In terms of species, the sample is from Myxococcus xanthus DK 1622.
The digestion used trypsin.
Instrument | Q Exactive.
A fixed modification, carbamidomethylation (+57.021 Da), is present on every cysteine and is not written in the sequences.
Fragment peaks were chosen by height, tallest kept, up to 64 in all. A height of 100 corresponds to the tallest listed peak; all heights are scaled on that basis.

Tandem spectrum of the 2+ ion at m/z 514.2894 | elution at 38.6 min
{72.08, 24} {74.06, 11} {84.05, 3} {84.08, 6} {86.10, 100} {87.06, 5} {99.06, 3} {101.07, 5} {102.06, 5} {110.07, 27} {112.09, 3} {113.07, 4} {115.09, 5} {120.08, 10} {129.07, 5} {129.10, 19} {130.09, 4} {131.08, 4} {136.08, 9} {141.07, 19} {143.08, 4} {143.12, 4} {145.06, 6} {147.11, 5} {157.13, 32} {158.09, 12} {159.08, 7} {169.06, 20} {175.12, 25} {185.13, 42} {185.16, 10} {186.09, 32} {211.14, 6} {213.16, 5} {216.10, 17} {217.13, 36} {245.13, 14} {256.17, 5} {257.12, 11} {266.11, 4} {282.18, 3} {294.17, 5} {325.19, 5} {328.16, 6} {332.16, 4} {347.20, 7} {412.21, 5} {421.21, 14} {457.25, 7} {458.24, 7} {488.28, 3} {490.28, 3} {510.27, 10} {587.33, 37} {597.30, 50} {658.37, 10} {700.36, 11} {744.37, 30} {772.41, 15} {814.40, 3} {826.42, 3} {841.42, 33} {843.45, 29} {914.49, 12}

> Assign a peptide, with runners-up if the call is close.
IAANAPLAMR
Posterior probability: 99%
Not ruled out: none

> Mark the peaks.
  86.10 Imm-L/I
  87.06 Imm-N
  112.09 Imm-R-17
  157.13 a2
  158.09 y1-17
  175.12 y1
  185.13 b2
  256.17 b3
  257.12 int. AAN
  282.18 int. APL
  294.17 y5^2
  328.16 int. AANA
  490.28 y4
  587.33 y5
  658.37 y6
  772.41 y7
  826.42 y8-17
  843.45 y8
  914.49 y9
Likely also present: ANPFSYATR, charge 2, m/z 513.75; its peaks: b2 186.09, y3 347.20, y4 510.27, y5 597.30, y6 744.37, y7 841.42